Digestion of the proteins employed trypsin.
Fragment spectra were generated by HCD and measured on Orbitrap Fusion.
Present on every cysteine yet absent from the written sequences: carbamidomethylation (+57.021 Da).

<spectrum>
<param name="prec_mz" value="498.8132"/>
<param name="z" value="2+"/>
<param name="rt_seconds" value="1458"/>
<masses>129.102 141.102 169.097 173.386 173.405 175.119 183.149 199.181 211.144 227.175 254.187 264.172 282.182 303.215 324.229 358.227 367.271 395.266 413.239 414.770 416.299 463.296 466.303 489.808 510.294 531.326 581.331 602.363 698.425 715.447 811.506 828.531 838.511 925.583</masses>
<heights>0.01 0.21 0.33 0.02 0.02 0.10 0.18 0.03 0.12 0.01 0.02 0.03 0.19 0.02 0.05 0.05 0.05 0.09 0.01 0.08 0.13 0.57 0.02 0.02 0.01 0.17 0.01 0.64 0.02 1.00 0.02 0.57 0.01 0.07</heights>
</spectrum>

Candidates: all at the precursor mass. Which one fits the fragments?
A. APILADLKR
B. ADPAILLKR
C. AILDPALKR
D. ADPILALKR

A, APILADLKR. Totals of matched b and y ions: 16 for A, 6 for B, 8 for C and 7 for D.

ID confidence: very high
Annotated peaks:
m/z 715.447: y6
m/z 602.363: y5
m/z 463.296: y8^2+
m/z 828.531: y7
m/z 169.097: b2
m/z 141.102: a2
m/z 282.182: b3
m/z 183.149: internal PI-CO
m/z 531.326: y4
m/z 416.299: y3
m/z 211.144: internal PI
m/z 175.119: y1
m/z 395.266: b4
m/z 414.770: y7^2+
m/z 925.583: y8
m/z 358.227: y6^2+
m/z 324.229: internal PIL
m/z 367.271: a4
m/z 199.181: internal IL-CO
m/z 264.172: b3-H2O
m/z 489.808: parent-H2O^2+
m/z 303.215: y2
m/z 698.425: y6-NH3
m/z 254.187: a3
m/z 466.303: b5
m/z 811.506: y7-NH3
m/z 227.175: internal IL
m/z 510.294: internal PILAD
m/z 581.331: b6
m/z 413.239: internal ILAD